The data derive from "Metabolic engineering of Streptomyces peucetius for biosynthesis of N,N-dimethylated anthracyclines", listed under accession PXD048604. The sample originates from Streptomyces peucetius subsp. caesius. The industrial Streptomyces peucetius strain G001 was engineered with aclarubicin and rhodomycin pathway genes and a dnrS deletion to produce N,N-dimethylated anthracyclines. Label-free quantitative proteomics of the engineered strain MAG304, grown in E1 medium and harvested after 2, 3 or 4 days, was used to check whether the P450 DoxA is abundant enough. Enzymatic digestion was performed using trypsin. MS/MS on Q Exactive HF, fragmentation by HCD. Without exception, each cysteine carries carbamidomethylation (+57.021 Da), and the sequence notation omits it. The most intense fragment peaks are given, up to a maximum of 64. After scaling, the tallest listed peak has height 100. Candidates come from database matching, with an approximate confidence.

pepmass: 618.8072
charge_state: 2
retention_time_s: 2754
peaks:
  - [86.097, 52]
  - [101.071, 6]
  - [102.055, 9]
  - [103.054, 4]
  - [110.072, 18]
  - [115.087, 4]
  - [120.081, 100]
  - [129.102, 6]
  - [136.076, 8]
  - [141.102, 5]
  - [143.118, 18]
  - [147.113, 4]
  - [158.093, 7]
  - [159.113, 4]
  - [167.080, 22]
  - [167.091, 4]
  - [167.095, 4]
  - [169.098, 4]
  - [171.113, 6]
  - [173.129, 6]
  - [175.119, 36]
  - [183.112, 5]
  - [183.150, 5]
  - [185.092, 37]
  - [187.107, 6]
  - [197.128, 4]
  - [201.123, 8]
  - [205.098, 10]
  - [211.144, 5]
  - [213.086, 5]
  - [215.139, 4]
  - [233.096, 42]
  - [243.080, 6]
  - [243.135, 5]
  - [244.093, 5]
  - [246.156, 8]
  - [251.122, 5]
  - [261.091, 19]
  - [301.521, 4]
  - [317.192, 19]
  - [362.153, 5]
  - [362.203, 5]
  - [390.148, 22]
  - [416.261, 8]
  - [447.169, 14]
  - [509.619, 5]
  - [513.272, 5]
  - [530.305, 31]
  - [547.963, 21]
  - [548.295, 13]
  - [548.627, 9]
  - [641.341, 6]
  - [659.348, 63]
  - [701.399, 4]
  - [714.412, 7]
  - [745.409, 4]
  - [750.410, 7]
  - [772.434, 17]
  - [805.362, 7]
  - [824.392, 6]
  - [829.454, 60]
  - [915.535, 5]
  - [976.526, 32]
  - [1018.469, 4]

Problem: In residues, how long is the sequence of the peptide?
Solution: Number of residues: 11.

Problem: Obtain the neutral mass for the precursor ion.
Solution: 1235.600 Da, obtained as 2 × (m/z − 1.00728).

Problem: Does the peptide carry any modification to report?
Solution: No, nothing to report.

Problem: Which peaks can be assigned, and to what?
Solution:
175.12 → y1
246.16 → y2
317.19 → y3
416.26 → y4
530.31 → y5
659.35 → y6
772.43 → y7
829.45 → y8
976.53 → y9
261.09 → b2
158.09 → y1-NH3
641.34 → y6-H2O
243.08 → b2-H2O
390.15 → b3-H2O
447.17 → b4-H2O
102.06 → a1
233.10 → a2
143.12 → int(GI-CO)
171.11 → int(GI)
205.10 → int(FG)
215.14 → int(IE-CO)
243.14 → int(IE)
244.09 → int(EN)
86.10 → L/I immonium
120.08 → F immonium

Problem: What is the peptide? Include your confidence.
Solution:
1) EMFGIENVAAR	0.99

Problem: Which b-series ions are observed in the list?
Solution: b2.